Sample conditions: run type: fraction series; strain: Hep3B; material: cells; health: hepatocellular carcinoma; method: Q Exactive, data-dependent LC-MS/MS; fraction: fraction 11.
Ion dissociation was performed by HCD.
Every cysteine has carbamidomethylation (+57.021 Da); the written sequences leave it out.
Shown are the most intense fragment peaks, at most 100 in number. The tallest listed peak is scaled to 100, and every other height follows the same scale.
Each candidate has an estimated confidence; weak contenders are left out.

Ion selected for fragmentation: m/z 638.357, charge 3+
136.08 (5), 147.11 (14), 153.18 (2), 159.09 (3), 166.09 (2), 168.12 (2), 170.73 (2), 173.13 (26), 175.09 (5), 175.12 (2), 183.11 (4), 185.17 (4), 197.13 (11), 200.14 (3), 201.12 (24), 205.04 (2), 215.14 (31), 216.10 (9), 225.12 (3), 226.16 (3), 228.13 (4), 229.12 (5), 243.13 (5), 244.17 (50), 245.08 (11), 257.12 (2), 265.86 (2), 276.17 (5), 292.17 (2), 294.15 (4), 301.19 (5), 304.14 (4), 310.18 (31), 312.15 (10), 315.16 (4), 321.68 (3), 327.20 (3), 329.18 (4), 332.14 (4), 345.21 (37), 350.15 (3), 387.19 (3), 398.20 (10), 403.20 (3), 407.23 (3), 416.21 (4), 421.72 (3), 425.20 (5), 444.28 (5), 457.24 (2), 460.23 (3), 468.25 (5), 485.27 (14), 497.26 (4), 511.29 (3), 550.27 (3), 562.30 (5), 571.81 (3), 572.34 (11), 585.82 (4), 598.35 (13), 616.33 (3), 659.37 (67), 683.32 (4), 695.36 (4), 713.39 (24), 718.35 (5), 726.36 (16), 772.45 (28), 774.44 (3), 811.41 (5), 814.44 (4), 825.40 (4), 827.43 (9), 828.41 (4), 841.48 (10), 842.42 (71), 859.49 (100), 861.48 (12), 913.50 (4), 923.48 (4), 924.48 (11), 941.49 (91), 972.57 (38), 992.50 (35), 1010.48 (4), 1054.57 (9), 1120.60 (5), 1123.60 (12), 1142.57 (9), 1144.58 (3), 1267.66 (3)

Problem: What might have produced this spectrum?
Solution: KNEILDEVISLSQVTPK (prob. 0.99)

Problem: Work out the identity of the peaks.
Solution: 147.11 y1, 173.13 int. IS-CO, 183.11 int. IS-H2O, 200.14 int. QV-CO, 201.12 int. IS, 215.14 int. EI-CO, 216.10 int. SQ, 225.12 int. EI-H2O, 226.16 y2-H2O, 228.13 int. QV, 229.12 int. LD, 243.13 int. EI, 244.17 y2, 245.08 int. DE, 315.16 int. SQV, 321.68 y6-NH3^2, 327.20 y3-H2O, 329.18 int. LSQ, 345.21 y3, 416.21 int. SLSQ, 421.72 b7^2, 444.28 y4, 468.25 b4-NH3, 485.27 b4, 562.30 b10-H2O^2, 572.34 y5, 598.35 b5, 659.37 y6, 713.39 b6, 772.45 y7, 825.40 b7-NH3, 841.48 y8-H2O, 842.42 b7, 859.49 y8, 913.50 a8, 923.48 b8-H2O, 941.49 b8, 972.57 y9, 1054.57 b9, 1123.60 b10-H2O

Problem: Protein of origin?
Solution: Dynamin-like GTPase OPA1, mitochondrial (OPA1, O60313), residues 598 to 614.

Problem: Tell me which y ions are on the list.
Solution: y1, y2, y3, y4, y5, y6, y7, y8 and y9.

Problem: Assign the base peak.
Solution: m/z 859.49 represents y8, namely the last 8 residues (SLSQVTPK), charge 1+.